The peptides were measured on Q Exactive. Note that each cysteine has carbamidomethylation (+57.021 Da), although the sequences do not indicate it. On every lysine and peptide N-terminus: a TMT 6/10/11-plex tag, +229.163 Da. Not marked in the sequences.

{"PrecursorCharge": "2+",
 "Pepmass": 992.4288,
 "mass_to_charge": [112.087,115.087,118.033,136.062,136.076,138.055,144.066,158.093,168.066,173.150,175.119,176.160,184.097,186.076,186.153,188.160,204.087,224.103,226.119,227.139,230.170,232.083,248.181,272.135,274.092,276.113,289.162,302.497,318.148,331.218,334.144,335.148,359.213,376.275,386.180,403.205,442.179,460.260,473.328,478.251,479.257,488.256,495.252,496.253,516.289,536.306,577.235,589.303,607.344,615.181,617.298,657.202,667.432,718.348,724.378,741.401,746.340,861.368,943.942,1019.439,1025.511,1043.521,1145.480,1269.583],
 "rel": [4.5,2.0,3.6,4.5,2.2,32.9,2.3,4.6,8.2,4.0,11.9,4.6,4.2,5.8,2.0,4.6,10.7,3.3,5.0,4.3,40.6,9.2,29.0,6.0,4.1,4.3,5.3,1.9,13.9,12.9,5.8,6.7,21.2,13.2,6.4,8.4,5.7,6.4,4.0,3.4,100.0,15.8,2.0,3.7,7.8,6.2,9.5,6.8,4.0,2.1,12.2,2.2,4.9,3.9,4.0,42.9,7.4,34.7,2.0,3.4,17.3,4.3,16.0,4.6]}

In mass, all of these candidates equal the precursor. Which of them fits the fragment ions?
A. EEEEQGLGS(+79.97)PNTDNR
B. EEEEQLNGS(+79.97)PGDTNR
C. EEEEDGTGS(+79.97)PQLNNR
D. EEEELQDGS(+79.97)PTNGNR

Candidate C. b and y ion matches: 7 for A, 7 for B, 11 for C and 6 for D.

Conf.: 0.98
Fragment annotation: y(6) at 741.401 | whole tag at 230.170 | b(5) at 861.368 | b(1) at 359.213 | y(10)-98 at 1025.511 | b(9)-98 at 1145.480 | b(2) at 488.256 | a(1) at 331.218 | b(3) at 617.298 | y(1) at 175.119 | y(3) at 403.205 | y(4) at 516.289 | b(4) at 746.340 | a(3) at 589.303 | a(2) at 460.260 | y(3)-17 at 386.180 | y(2)-17 at 272.135 | y(2) at 289.162 | y(1)-17 at 158.093 | y(12)-98 at 1269.583 | imm R-17 at 112.087 | y(6)-17 at 724.378 | a(4) at 718.348 | b(7) at 1019.439